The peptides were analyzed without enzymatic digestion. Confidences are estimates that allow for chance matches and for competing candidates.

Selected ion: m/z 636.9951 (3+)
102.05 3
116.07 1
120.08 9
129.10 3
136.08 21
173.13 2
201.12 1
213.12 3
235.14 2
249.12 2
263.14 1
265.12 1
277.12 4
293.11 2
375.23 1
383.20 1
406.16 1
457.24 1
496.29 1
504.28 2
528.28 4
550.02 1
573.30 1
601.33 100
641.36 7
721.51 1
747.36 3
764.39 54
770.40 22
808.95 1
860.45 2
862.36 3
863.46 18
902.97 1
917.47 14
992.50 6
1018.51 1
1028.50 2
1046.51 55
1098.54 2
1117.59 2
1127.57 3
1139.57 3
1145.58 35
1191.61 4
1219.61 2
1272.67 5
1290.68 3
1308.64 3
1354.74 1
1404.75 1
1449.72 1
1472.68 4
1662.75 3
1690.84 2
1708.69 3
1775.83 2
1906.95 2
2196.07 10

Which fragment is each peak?
102.05 imm(E)
120.08 imm(F)
136.08 imm(Y)
201.12 y2-18
235.14 VY-28 internal
249.12 EF-28 internal
263.14 VY internal
277.12 EF internal
375.23 y3
383.20 PER internal
406.16 EFE internal
457.24 b4
496.29 PERI internal
504.28 y4
528.28 b5
573.30 b10^2+
601.33 y5
641.36 b6
747.36 y6-17
764.39 y6
770.40 b7
863.46 y7
917.47 b8
992.50 y8
1018.51 a9
1028.50 b9-18
1046.51 b9
1117.59 a10
1127.57 b10-18
1139.57 y9
1145.58 b10
1308.64 b11
1690.84 b14

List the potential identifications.
  KAEQAIEFEVYPERIS [99%]